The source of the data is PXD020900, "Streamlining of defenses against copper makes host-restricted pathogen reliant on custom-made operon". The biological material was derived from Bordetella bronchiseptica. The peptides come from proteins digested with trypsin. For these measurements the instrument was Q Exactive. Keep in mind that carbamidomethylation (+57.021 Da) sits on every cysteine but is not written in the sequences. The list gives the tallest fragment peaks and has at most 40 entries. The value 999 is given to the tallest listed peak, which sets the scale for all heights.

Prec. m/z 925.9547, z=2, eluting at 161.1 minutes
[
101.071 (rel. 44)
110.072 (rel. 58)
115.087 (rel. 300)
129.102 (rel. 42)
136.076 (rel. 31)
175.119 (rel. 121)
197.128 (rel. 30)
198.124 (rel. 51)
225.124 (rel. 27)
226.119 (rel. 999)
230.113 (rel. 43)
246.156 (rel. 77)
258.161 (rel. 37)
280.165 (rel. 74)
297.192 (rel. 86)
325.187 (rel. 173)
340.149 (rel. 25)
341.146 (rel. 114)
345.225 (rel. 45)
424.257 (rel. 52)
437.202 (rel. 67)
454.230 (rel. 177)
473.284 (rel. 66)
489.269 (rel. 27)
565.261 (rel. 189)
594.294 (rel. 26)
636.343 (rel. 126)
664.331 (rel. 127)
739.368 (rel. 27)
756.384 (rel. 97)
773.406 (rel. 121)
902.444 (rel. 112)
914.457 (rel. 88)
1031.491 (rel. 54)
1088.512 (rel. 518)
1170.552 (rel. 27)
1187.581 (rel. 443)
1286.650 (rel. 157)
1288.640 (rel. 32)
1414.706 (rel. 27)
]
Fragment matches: 175.119: y1 +R | 246.156: y2 +A | 345.225: y3 +V | 473.284: y4 +Q | 636.343: y5 +Y | 773.406: y6 +H | 902.444: y7 +E | 1031.491: y8 +E | 1088.512: y9 +G | 1187.581: y10 +V | 594.294: y10^2+ | 1286.650: y11 +V | 1414.706: y12 +Q | 756.384: y13^2+ +P | 225.124: b2 +(pyro)-QL | 340.149: b3 +D | 437.202: b4 +P | 565.261: b5 +Q | 664.331: b6 +V | 1170.552: y10-NH3 | 197.128: a2 | 198.124: PQ-CO internal | 226.119: PQ internal | 325.187: PQV internal | 341.146: DPQ internal | 424.257: PQVV internal | 454.230: LDPQ internal | 101.071: immonium Q | 110.072: immonium H | 136.076: immonium Y
Candidate peptides:
1. (pyro)-QLDPQVVGEEHYQVAR [confident]
Mods: cyclisation to pyroglutamate on the N-terminus; Formula: C81H123N23O27; Theoretical neutral mass: 1849.8959 Da; Matched intensity: 85%; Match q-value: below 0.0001; Protein match: ATP synthase subunit beta (atpD, Q7WEM9); Position in protein: 349-364; Protein's organism: Bordetella bronchiseptica; Neutral mass: 1849.895 Da; Order taken from the database: Q1-L2